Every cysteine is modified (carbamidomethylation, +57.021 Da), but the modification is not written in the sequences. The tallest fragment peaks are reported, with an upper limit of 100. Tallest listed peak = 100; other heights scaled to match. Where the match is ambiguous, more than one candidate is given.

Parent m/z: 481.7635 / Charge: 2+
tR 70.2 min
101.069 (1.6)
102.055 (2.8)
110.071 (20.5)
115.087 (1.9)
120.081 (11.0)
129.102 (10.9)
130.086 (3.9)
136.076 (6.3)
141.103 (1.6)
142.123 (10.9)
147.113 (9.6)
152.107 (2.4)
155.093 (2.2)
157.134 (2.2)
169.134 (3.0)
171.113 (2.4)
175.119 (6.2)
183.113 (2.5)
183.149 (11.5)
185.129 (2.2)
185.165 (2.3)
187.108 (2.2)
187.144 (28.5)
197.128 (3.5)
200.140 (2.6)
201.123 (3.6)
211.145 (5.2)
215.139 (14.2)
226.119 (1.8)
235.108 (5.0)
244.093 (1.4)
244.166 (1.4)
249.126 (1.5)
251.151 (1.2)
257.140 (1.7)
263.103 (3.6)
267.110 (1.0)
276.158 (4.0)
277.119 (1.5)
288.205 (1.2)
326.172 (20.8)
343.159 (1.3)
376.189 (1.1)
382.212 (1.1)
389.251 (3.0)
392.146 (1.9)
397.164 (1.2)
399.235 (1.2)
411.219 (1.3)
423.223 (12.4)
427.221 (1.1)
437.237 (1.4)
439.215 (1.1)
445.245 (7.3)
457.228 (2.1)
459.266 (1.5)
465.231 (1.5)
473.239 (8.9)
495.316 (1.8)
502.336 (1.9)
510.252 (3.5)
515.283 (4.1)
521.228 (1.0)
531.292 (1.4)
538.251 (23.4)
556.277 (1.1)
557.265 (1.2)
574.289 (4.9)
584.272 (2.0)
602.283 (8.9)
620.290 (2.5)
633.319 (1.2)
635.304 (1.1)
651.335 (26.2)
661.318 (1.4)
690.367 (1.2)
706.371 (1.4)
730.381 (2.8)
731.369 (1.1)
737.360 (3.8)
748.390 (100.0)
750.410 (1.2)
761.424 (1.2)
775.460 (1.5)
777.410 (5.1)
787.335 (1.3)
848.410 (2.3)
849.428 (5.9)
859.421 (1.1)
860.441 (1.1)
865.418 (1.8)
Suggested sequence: ITPLDFEK
Confidence in the match: high
Modifications: none
Elemental formula: C45H71N9O14
Calculated monoisotopic mass: 961.5120 Da
Precursor error: +0.4 ppm
Explained intensity: 68%
Cleavages seen: 7 of 7
Measured neutral mass: 961.512 Da
Residues the ladder does not order: none
Fragment ions: 748.390: y_6, 187.144: a_2, 651.335: y_5, 538.251: y_4, 326.172: y_5++, 215.139: b_2, 423.223: y_3, 183.149: int(PL-CO), 120.081: immonium F, 129.102: y_1-H2O, 147.113: y_1, 602.283: int(PLDFE), 473.239: int(PLDF), 849.428: y_7, 211.145: int(PL), 235.108: int(DF-CO), 276.158: y_2, 130.086: y_1-NH3, 263.103: int(DF), 197.128: b_2-H2O, 730.381: y_6-H2O, 102.055: immonium E, 392.146: int(DFE), 249.126: int(FE-CO), 277.119: int(FE), 633.319: y_5-H2O, 731.369: y_6-NH3, 427.221: int(TPLD), 376.189: int(LDF), 521.228: y_4-NH3

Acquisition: Experimental condition: organism: Cuerna striata; material: spermatostyles (pooled from several males); extract: SDS-PAGE gel slice, in-gel tryptic digest; fraction: gel slice 2. Proteins were subjected to digestion with trypsin. Instrument: Orbitrap Fusion Lumos.